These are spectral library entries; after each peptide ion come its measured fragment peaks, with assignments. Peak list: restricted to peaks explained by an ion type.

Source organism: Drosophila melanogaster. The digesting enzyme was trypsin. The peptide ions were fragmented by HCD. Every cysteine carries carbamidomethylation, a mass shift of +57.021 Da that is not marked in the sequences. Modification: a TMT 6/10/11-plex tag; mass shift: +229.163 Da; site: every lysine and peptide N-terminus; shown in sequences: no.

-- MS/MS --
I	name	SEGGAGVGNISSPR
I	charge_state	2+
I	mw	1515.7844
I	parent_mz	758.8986
m/z	rel_int %	assignment
112.087	10	immonium R-NH3
158.093	10	y1-NH3
175.119	32	y1
230.170	100	intact tag
255.146	41	y2-NH3
272.172	23	y2
289.208	9	a1
317.203	18	b1
342.178	11	y3-NH3
418.250	15	a2
446.246	18	b2
503.267	7	b3
560.288	9	b4
603.331	10	a5
631.327	15	b5
688.347	36	b6
730.388	9	y7
749.896	13	parent-H2O²⁺
787.417	22	b7
844.438	16	b8
886.473	10	y9
957.512	6	y10
958.480	45	b9
1014.535	9	y11
1043.571	8	a10
1071.559	39	b10
1200.598	14	y13
Conf.: 99%